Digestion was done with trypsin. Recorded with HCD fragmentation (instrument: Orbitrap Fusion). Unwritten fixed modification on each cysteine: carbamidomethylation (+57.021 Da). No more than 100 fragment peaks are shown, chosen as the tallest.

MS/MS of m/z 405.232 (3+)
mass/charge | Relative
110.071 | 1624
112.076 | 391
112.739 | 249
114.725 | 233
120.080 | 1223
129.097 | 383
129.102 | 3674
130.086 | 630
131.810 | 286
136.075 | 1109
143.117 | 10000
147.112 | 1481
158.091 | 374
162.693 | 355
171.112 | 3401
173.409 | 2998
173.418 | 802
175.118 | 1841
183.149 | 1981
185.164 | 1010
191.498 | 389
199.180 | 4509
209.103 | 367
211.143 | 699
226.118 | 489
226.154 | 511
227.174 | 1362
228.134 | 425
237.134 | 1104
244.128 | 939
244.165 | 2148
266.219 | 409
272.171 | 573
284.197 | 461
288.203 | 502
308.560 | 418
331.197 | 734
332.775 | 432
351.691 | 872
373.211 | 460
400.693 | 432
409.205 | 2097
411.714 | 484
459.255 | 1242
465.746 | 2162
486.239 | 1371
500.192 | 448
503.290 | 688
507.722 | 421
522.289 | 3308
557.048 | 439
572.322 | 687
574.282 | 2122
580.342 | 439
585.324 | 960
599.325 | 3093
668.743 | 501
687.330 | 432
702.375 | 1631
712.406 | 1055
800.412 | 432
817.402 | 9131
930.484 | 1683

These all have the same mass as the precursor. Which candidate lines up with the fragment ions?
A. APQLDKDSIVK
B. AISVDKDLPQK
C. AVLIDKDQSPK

Candidate C. Ion matches (b and y): 1 for A, 1 for B and 14 for C.

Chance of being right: 99%
Ions assigned: 129.102: y1-H2O, 130.086: y1-NH3, 143.117: a2, 147.112: y1, 171.112: b2, 199.180: int LI-CO, 226.154: y2-H2O, 227.174: int LI, 244.128: int DK, 244.165: y2, 284.197: b3, 331.197: y3, 351.691: y6^2, 400.693: y7-NH3^2, 409.205: y7^2, 459.255: y4, 465.746: y8^2, 522.289: y9^2, 574.282: y5, 702.375: y6, 817.402: y7, 930.484: y8